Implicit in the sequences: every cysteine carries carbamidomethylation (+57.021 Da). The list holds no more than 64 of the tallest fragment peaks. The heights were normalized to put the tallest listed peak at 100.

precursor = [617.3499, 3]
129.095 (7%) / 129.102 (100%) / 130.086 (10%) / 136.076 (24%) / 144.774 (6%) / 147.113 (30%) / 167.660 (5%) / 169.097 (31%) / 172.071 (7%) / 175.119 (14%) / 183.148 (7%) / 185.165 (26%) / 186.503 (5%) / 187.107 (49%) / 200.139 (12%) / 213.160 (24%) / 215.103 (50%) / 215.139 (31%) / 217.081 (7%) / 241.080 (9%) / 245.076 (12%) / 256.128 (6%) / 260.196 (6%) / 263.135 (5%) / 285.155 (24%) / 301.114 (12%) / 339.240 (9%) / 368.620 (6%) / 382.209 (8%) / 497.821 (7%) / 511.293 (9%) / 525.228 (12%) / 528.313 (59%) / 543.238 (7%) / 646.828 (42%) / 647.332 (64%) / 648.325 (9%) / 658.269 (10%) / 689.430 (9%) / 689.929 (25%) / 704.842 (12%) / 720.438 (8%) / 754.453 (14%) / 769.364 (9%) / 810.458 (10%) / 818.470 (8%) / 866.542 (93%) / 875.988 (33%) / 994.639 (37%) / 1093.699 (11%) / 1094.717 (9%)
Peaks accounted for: 147.113 -> y1 +K | 260.196 -> y2 +I | 528.313 -> y5 +PNG | 866.542 -> y8 +PLK | 994.639 -> y9 +K | 497.821 -> y9^2+ | 1093.699 -> y10 +V | 689.430 -> y13^2+ +GNL | 818.470 -> y15^2+ +EE | 875.988 -> y16^2+ +D | 215.103 -> b2 +VD | 129.102 -> y1-H2O | 130.086 -> y1-NH3 | 187.107 -> a2 | 285.155 -> int(GNL) | 301.114 -> int(EGN) | 339.240 -> int(KPL) | 382.209 -> int(PNGI)
Suggested sequence: VDEEGNLVKPLKPNGIK
Probability: 0.99
Molecular formula: C82H140N22O26 | Theoretical neutral mass: 1849.0309 Da | Mass error: -1.6 ppm | Intensity explained: 53% | From protein: UDP-N-acetylhexosamine pyrophosphorylase-like protein 1 (UAP1L1, Q3KQV9) | Position in protein: 364-380 | Neutral mass: 1849.028 Da

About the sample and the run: Derived from Homo sapiens. Experimental condition: clinical group: rheumatoid arthritis; material: CD14+ monocytes; treatment: tocilizumab; time: 4 months; method: LC-MS/MS Q Exactive. Peptides were fragmented with HCD.